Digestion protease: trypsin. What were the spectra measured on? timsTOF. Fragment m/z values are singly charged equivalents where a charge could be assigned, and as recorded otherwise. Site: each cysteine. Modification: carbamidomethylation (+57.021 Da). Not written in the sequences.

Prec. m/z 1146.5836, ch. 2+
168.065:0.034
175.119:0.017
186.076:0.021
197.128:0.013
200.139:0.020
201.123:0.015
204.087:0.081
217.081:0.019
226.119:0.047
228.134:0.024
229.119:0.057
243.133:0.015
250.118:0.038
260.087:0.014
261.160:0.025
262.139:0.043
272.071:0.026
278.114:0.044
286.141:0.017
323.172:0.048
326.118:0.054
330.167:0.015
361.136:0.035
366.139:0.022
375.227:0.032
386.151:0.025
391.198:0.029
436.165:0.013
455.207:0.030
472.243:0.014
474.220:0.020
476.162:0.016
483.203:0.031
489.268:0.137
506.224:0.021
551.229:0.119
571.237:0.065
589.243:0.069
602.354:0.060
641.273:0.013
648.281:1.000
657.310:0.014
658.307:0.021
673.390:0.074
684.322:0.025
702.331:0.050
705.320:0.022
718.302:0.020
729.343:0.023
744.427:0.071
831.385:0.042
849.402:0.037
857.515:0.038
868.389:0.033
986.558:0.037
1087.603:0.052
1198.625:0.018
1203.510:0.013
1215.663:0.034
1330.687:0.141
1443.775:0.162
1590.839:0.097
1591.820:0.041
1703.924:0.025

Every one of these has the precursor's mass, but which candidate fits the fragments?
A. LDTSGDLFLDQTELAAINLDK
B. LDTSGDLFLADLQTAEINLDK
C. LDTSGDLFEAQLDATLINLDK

Option A. Counting the matched b and y ions gives 20 for A, 14 for B and 13 for C.

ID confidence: near certain
Fragment annotation: 200.14 [internal IN-CO]; 201.12 [a2]; 217.08 [internal DT]; 228.13 [internal IN]; 229.12 [b2]; 243.13 [internal EL]; 260.09 [internal SGD]; 261.16 [internal LF]; 262.14 [y2]; 286.14 [internal GDL]; 330.17 [b3]; 361.14 [internal DTSG]; 375.23 [y3]; 472.24 [y4-NH3]; 474.22 [b5]; 489.27 [y4]; 571.24 [b6-H2O]; 589.24 [b6]; 602.35 [y5]; 673.39 [y6]; 684.32 [b7-H2O]; 702.33 [b7]; 744.43 [y7]; 831.39 [b8-H2O]; 849.40 [b8]; 857.52 [y8]; 986.56 [y9]; 1087.60 [y10]; 1198.63 [y11-NH3]; 1215.66 [y11]; 1330.69 [y12]; 1443.78 [y13]; 1590.84 [y14]; 1703.92 [y15]